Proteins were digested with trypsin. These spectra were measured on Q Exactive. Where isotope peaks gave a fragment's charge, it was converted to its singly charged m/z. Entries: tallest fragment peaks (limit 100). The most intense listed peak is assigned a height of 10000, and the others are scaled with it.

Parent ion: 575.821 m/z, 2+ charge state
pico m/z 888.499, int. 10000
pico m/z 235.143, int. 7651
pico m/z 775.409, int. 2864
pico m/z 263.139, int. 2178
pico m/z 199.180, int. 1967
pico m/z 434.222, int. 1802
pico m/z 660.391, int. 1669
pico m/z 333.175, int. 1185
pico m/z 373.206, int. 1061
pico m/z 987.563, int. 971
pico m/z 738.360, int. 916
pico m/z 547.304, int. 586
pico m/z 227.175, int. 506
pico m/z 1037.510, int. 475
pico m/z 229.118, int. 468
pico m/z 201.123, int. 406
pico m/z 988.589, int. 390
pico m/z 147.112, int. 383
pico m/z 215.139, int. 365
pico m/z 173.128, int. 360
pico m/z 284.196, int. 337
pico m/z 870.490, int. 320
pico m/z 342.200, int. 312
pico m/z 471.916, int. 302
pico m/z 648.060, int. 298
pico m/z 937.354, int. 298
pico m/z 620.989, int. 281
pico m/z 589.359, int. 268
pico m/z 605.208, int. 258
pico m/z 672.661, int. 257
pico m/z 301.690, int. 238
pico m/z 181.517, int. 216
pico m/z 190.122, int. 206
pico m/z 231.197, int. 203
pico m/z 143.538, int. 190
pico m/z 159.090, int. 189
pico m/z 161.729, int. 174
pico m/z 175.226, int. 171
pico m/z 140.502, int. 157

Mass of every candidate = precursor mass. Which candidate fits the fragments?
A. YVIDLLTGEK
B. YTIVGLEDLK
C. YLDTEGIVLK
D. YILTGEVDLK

A fits best. b and y ions matched to peaks: 9 for A, 2 for B, 2 for C and 2 for D.

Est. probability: 99%
Ions assigned: y1 +K (147.112), y3 +GE (333.175), y4 +T (434.222), y5 +L (547.304), y6 +L (660.391), y7 +D (775.409), y8 +I (888.499), y9 +V (987.563), b2 +YV (263.139), y8-H2O (870.490), a2 (235.143), LL-CO internal (199.180), ID-CO internal (201.123), LT internal (215.139), LL internal (227.175), ID internal (229.118), IDL internal (342.200)